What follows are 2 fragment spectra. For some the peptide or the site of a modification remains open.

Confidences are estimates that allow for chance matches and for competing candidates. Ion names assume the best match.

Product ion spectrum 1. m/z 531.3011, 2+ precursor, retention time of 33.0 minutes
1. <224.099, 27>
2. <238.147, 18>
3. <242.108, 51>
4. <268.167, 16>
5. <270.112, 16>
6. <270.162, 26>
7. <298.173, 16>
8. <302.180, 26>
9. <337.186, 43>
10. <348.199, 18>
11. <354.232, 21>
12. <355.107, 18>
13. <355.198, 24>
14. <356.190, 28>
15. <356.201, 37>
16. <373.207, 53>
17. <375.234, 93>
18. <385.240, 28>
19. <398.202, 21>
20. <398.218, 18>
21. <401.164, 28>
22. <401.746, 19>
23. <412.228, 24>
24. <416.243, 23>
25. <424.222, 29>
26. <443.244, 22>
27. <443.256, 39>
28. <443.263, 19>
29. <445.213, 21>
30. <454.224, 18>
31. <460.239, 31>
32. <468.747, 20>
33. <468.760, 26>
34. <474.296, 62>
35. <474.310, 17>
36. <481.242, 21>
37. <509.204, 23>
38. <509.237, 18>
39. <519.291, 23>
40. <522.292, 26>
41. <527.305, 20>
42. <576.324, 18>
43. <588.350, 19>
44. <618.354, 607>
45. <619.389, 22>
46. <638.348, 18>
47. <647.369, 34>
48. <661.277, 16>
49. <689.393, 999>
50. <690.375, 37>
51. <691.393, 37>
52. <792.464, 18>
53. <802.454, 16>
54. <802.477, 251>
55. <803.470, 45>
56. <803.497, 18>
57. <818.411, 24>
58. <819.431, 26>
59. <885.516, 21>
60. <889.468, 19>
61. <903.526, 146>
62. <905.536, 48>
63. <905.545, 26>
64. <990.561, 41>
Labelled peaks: 355.198: b4-H2O, 373.207: b4, 375.234: y3, 401.746: y8++, 443.263: y9-H2O++, 474.310: y4, 522.292: precursor-H2O++, 618.354: y6, 689.393: y7, 802.477: y8, 885.516: y9-H2O, 903.526: y9, 990.561: y10
Possible peptides:
* ASTLASGVLSR (likely)
Precursor neutral mass: 1060.588 Da

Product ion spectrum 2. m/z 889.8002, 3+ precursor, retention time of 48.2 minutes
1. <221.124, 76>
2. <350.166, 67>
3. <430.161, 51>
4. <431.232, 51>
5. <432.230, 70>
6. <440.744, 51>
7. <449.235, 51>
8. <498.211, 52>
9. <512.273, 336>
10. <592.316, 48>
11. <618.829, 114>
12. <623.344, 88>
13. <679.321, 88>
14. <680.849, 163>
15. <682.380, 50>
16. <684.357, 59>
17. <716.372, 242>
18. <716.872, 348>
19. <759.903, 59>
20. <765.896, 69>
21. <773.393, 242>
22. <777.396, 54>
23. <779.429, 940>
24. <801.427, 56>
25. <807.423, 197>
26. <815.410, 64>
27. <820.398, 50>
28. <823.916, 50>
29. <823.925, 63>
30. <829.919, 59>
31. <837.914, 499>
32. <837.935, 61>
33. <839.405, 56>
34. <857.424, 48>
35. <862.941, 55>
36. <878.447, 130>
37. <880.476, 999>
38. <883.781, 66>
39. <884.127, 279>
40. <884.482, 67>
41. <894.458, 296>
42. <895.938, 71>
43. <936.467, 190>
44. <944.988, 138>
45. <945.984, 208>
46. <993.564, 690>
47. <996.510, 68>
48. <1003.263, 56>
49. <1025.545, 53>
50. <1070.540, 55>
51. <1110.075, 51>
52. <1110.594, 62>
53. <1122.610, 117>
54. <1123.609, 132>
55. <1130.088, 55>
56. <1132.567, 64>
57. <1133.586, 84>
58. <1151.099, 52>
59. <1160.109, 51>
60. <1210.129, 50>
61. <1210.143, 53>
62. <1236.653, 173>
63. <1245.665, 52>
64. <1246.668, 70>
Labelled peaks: 221.124: a2, 350.166: b3, 431.232: b4-H2O, 449.235: b4, 512.273: y4, 623.344: b11++, 679.321: b6, 680.849: b12++, 682.380: y6, 716.372: b13++, 716.872: b13++ iso1, 759.903: b14++, 779.429: y7, 807.423: b7, 815.410: b15-H2O++, 884.127: precursor-NH3+++, 936.467: b17-NH3++, 944.988: b17++, 1110.075: y20++, 1132.567: b10, 1151.099: y21-NH3++, 1210.143: y22++, 1236.653: y11, 1245.665: b11, 1246.668: b11 iso1
Possible peptides:
* TFTVTEKPEVIDASELKPAVTTYK (likely)
Precursor neutral mass: 2666.379 Da

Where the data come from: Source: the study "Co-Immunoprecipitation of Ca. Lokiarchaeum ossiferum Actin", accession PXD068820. Taxonomy: Candidatus Lokiarchaeum ossiferum. Cleavage enzyme: trypsin. MS used: timsTOF HT.